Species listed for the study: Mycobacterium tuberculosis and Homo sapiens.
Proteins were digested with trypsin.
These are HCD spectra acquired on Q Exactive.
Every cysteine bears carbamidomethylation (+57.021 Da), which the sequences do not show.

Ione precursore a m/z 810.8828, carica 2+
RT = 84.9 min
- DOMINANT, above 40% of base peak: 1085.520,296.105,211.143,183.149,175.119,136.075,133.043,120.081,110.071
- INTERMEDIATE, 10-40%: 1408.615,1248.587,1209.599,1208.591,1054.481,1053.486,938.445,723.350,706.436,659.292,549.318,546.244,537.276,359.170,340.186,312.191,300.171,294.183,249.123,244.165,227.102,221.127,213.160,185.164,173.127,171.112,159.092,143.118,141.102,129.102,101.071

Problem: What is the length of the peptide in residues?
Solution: 12 amino acid residues.

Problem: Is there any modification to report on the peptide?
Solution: No, none.

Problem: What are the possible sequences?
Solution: {"LVCYFTNWAQYR": "99%"}

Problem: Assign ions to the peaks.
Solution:
y1 175.119
y4 537.276
y5 723.350
y7 938.445
y8 1085.520
y9 1248.587
y10 1408.615
b2 213.160
a2 185.164
Imm-Q 101.071
Imm-F 120.081
Imm-C(cam) 133.043
Imm-Y 136.075
Imm-W 159.092

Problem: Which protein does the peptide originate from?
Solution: Chitotriosidase-1 (CHIT1, Q13231, Homo sapiens), residues 24 to 35.

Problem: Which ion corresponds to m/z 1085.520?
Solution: Identity of m/z 1085.520: y8 - the last 8 residues (FTNWAQYR), charge 1+.

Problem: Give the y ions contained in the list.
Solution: y1, y4, y5, y7, y8, y9 and y10.

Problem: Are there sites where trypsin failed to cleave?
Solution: Zero missed sites.